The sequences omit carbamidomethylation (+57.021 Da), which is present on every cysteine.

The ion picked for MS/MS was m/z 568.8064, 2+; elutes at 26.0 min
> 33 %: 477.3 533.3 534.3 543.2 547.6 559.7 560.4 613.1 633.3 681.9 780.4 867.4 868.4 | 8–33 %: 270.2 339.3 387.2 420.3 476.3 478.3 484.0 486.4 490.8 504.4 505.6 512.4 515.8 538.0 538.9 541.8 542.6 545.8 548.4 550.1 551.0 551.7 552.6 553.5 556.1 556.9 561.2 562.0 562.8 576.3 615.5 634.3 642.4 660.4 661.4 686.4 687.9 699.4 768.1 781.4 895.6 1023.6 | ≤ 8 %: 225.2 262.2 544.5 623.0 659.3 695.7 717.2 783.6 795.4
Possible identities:
  IGVSFGVGSASR	confident, 99%
Modifications: none
Chemical formula: C49H81N15O16
Calculated mass: 1135.5986 Da
Error: -0.3 ppm
Backbone bonds with an ion: 9 of 11
Stretches of unproven order: S9-A10, S11-R12
Peaks accounted for: y2 262.2 | b3 270.2 | y4 420.3 | a5 476.3 | y5 477.3 | y5+i 478.3 | y10^2 484.0 | b5-18 486.4 | b5 504.4 | y11^2 512.4 | precursor-18^2 559.7 | y6 576.3 | y7 633.3 | y7+i 634.3 | b7-18 642.4 | b7 660.4 | b7+i 661.4 | b8-18 699.4 | y8 780.4 | y8+i 781.4 | y9 867.4 | y9+i 868.4 | y11 1023.6

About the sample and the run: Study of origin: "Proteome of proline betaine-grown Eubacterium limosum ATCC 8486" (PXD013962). Organism: Eubacterium limosum. Conditions of this sample: strain: ATCC 8486; material: cells; medium: defined medium with 50 mM proline betaine; treatment: growth substrate proline betaine. Digestion: trypsin. The mass spectrometer used for acquisition was Orbitrap Fusion. Fragment tolerance: 0.5 m/z.